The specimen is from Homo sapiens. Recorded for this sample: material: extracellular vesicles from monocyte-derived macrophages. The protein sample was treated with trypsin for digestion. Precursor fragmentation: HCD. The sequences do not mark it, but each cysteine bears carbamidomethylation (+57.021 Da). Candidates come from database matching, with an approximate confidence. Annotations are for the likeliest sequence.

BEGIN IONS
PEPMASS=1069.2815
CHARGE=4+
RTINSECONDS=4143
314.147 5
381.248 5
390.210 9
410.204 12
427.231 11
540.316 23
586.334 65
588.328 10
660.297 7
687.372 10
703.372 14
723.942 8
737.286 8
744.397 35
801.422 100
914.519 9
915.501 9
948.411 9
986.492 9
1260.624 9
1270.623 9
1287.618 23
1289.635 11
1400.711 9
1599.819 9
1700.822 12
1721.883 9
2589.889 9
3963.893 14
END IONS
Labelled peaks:
y3 +QSR: 390.21
y5 +PV: 586.33
y6 +T: 687.37
y7 +G: 744.40
y8 +G: 801.42
y9 +L: 914.52
y12 +DEE: 1287.62
y13 +L: 1400.71
y15 +AQ: 1599.82
y16 +T: 1700.82
b3 +QGQ: 314.15
b4 +I: 427.23
b5 +I: 540.32
b6 +Y: 703.37
b4-NH3: 410.20
b8-NH3: 986.49
Leading candidate: QGQIIYNWQGAQSTQDEVAASAILTAQLDEELGGTPVQSR at M+1 [0.75]; alternatively QGQIIYN(deam)WQGAQSTQDEVAASAILTAQLDEELGGTPVQSR [0.05]; alternatively something unlisted [0.20]
Precursor neutral mass: 4273.097 Da (M+1 peak)